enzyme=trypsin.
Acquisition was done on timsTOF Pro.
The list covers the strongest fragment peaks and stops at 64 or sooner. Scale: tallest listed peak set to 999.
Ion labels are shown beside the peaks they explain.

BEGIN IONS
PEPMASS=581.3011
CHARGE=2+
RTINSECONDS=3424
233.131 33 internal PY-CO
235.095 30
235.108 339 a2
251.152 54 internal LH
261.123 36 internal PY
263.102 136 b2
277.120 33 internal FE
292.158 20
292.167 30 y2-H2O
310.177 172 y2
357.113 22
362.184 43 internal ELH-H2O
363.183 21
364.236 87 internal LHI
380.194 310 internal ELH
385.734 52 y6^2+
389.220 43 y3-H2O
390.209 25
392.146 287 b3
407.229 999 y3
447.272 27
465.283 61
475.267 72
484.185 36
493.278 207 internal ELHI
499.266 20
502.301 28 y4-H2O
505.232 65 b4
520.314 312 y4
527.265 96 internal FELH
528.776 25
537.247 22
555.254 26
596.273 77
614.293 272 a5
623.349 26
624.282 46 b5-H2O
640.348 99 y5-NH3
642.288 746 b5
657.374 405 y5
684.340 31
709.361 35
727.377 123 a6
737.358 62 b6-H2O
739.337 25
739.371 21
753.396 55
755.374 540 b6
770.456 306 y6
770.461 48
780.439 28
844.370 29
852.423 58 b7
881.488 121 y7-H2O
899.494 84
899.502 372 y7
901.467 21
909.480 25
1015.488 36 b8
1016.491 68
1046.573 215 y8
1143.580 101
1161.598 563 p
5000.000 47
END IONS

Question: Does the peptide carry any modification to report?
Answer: No modification to report.

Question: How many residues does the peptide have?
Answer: Number of residues: 9.

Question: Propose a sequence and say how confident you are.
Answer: DFELHIPYK - 99%

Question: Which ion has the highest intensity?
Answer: The peak at m/z 407.229 belongs to y3, i.e. the last 3 residues (PYK), charge 1+.

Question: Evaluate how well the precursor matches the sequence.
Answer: The theoretical value, m/z 581.3006, yields a relative error of +0.9 ppm.

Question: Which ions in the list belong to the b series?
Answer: b2, b3, b4, b5, b6, b7 and b8.